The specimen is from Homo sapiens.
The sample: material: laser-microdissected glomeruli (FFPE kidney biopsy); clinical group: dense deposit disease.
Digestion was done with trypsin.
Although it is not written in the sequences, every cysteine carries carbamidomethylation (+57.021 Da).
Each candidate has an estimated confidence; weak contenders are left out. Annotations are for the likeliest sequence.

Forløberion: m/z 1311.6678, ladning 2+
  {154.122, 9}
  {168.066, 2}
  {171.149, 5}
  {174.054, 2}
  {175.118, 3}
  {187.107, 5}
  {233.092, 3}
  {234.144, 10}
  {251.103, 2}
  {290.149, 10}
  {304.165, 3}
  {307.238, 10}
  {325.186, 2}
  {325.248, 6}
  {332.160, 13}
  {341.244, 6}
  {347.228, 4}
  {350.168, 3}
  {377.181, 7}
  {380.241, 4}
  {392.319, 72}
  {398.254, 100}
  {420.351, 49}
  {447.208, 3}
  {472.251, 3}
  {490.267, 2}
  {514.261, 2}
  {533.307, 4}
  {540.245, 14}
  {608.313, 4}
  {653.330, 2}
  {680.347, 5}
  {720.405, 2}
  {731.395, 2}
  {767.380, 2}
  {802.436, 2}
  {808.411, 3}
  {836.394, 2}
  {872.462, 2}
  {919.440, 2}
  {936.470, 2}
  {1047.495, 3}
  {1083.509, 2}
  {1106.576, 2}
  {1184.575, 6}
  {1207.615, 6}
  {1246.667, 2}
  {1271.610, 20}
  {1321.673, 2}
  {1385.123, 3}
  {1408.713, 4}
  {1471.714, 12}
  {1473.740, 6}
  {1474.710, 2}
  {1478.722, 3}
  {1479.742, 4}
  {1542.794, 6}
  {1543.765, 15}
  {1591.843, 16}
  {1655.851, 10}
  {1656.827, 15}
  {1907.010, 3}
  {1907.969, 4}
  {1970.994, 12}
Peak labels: {"234.144": "y2 +SK", "347.228": "y3 +I", "533.307": "y4 +W", "680.347": "y5 +M[Oxidation]", "808.411": "y6 +Q", "936.470": "y7 +Q", "1083.509": "y8 +F", "1184.575": "y9 +T", "1271.610": "y10 +S", "1471.714": "y12 +SL", "1655.851": "y14 +LA", "251.103": "b2 +YS", "350.168": "b3 +V", "540.245": "b4 +W[Trp->Kynurenin]", "653.330": "b5 +I", "767.380": "b7 +GG", "872.462": "y7-64", "919.440": "y7-17", "1207.615": "y10-64", "1591.843": "y14-64", "233.092": "b2-18", "332.160": "b3-18", "836.394": "b8-18", "377.181": "int(SVW[Trp->Kynurenin])", "447.208": "int(M[Oxidation]WI)", "490.267": "int(SVW[Trp->Kynurenin]I)"}
Putative IDs:
* YSVW[Trp->Kynurenin]IGGSILASLSTFQQM[Oxidation]WISK | 0.90
Monoisotopic mass: 2621.3200 Da | Intensity explained: 29% | Backbone bonds with an ion: 16 of 22 | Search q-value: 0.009 | Observed mass: 2621.321 Da | Order not fixed by the main ion series: Y1-S2, S8-I9, L10-A11, S12-L13, S22-K23